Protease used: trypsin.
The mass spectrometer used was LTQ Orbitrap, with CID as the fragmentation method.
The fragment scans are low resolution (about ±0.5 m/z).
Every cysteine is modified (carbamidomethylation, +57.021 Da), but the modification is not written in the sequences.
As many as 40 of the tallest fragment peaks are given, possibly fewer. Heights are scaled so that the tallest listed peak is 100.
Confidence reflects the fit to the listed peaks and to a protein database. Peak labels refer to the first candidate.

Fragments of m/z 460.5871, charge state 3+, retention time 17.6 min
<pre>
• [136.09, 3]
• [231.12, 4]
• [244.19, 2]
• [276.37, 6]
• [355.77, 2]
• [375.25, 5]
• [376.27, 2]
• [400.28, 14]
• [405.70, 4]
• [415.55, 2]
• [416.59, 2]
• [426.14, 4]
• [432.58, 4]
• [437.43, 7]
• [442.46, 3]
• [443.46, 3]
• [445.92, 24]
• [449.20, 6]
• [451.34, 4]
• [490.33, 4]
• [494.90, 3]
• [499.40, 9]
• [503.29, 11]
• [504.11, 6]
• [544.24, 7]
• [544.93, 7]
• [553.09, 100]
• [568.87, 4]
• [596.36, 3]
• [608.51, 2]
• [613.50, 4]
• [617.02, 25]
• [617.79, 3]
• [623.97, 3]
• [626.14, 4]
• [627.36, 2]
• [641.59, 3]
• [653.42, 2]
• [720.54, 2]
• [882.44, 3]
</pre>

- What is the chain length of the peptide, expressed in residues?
  Residues: 11.

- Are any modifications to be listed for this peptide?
  No reportable modification.

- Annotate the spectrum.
  y2 +PK at 244.19; y3 +R at 400.28; y4 +V at 499.40; y5 +N at 613.50; y7^2 +YN at 445.92; y8^2 +D at 503.29; y9^2 +V at 553.09; y10^2 +K at 617.02; b2 +FK at 276.37; b3 +V at 375.25; b4 +D at 490.33; b5 +Y at 653.42; b9^2 at 568.87; y5-17 at 596.36; imm. Y at 136.09

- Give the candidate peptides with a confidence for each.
  - FKVDYNNVRPK - confident

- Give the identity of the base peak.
  Identity of m/z 553.09: y9^2 - the last 9 residues (VDYNNVRPK), charge 2+.

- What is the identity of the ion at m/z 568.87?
  m/z 568.87 represents b9^2, namely the first 9 residues (FKVDYNNVR), charge 2+.